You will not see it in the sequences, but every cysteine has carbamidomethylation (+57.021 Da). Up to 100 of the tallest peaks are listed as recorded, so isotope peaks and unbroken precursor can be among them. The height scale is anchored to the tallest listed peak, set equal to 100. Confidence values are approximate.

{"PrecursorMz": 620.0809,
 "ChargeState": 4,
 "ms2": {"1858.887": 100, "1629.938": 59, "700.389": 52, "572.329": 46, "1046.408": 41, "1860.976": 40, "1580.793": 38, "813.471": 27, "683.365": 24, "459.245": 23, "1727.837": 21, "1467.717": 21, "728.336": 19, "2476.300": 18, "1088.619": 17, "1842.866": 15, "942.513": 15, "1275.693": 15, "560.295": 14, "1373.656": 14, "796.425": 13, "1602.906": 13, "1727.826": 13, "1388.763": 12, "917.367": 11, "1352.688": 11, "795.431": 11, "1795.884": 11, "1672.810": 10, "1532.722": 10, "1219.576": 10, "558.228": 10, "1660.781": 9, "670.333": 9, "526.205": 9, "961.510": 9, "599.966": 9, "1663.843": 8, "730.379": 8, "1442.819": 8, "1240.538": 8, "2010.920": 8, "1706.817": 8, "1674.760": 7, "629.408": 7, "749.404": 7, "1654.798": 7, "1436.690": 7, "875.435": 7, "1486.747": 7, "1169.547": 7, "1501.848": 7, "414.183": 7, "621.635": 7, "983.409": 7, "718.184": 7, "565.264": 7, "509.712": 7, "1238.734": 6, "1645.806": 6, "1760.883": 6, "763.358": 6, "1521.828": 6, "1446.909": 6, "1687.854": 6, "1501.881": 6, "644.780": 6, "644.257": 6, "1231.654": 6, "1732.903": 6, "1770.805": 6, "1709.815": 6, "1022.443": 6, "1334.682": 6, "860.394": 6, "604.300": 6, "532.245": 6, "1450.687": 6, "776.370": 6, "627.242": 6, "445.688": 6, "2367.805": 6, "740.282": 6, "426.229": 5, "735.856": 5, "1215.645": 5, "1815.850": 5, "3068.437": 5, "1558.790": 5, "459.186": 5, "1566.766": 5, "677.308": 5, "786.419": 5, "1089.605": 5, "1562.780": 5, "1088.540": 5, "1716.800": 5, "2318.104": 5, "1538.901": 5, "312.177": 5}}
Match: HEYQLGFTLIWKNVPKTQM(ox)K - fairly high, 90%
Calculated mass: 2476.2937 Da
Precursor error: +0.3 ppm
Bonds covered: 8 of 19
Protein's organism: Mus musculus
Order not shown by the fragments: H1-Q4, L5-G6, N13-K20
Matched peaks: y8 = 961.510, y9 = 1089.605, y10 = 1275.693, y11 = 1388.763, y12 = 1501.848, y13 = 1602.906, b4 = 558.228, b6 = 728.336, y6-18 = 730.379, y13-64 = 1538.901

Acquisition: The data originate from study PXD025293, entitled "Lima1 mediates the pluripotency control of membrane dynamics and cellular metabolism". This one is from Mus musculus. Recorded for this sample: treatment: proximity-dependent biotinylation of Lima1 interactors; extract: anti-biotin antibody enrichment of biotinylated peptides. Digestion was done with trypsin. Which instrument? timsTOF Pro. The software merged each recognised isotope cluster into one peak at charge 1.